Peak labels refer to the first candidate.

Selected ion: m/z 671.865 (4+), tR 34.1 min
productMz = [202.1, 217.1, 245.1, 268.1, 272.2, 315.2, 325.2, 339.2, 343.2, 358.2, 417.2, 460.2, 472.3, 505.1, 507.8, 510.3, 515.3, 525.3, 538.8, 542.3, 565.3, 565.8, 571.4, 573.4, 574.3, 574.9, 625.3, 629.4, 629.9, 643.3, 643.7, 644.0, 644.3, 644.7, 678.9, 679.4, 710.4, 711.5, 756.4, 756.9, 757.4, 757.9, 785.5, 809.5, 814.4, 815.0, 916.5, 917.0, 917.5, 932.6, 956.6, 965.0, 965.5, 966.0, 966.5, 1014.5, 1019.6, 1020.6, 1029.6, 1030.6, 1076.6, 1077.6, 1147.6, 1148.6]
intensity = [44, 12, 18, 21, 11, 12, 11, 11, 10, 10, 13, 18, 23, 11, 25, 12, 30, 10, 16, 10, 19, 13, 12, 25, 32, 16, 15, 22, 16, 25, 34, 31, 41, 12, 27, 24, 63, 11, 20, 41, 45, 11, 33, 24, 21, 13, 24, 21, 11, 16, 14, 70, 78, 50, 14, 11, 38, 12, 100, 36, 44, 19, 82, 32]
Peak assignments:
515.3  y4
472.3  y8^2
1014.5  y9
507.8  y9^2
565.3  y10^2
629.4  y11^2
678.9  y12^2
756.9  y14^2
505.1  y14^3
916.5  y17^2
965.5  y18^2
644.0  y18^3
542.3  b5
643.3  b6
756.4  b7
525.3  b5-NH3
625.3  b6-H2O
1076.6  b21-H2O^2
814.4  y7 or y15^2
ID: KAEVNTIPGFDGVVKDAEEAVRIAR
ID confidence: 99%
Calculated monoisotopic mass: 2683.4293 Da | Explained intensity: 30% | Bonds covered: 11 of 24 | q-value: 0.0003 | Source protein: Propionyl-CoA carboxylase alpha chain, mitochondrial (PCCA, P05165) | Measured neutral mass: 2683.431 Da | Order not fixed by the main ion series: K1-N5, G9-D11, G12-V13, E18-V21, R22-R25

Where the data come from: The origin of the sample is Homo sapiens. Protease for the digest: trypsin. Mass spectrometer: LTQ Orbitrap. Fragmentation method: HCD. MS2 resolution: low (0.5 m/z tolerance).